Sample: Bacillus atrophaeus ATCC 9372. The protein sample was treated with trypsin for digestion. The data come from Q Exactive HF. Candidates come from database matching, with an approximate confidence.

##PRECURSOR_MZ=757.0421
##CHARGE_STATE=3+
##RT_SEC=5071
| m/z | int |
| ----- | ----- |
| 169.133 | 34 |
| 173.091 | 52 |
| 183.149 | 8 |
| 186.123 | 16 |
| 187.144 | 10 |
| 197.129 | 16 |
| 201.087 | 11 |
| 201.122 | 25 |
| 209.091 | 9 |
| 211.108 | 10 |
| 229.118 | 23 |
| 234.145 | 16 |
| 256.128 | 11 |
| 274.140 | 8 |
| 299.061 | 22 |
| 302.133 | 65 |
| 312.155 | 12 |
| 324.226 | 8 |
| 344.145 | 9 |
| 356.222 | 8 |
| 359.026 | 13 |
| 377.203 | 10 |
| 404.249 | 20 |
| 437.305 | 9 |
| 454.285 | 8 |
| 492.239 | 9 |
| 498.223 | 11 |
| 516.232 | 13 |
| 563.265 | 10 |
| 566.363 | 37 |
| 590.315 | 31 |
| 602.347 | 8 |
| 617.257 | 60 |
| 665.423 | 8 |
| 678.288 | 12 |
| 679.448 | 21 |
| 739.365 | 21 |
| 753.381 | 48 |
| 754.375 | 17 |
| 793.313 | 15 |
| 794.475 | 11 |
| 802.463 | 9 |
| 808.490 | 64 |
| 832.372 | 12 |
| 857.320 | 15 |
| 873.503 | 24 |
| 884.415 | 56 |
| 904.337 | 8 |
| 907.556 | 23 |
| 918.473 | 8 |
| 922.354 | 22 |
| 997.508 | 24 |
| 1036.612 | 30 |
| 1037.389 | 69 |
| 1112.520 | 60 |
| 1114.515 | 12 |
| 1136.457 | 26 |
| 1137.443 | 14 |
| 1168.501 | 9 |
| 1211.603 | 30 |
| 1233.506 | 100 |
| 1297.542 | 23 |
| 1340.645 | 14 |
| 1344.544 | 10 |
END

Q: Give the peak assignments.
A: 377.203 [y3 +TEK], 563.265 [y5 +AD], 678.288 [y6 +D], 793.313 [y7 +D], 922.354 [y8 +E], 1037.389 [y9 +D], 1136.457 [y10 +V], 1233.506 [y11 +P], 617.257 [y11(2+)], 566.363 [b5], 679.448 [b6 +L], 808.490 [b7 +E], 907.556 [b8 +V], 454.285 [b8(2+)], 1036.612 [b9 +E], 1344.544 [y12-H2O], 312.155 [PVD internal], 324.226 [PIL internal], 344.145 [VDE internal], 665.423 [PILLEV internal]

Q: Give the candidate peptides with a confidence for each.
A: NKPILLEVEPVDEDDADTEK
ID confidence: 99%
Not ruled out: none

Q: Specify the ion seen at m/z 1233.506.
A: mz=1233.506; ion=y11; description=the last 11 residues (PVDEDDADTEK), charge 1+

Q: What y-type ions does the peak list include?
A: y3, y5, y6, y7, y8, y9, y10 and y11.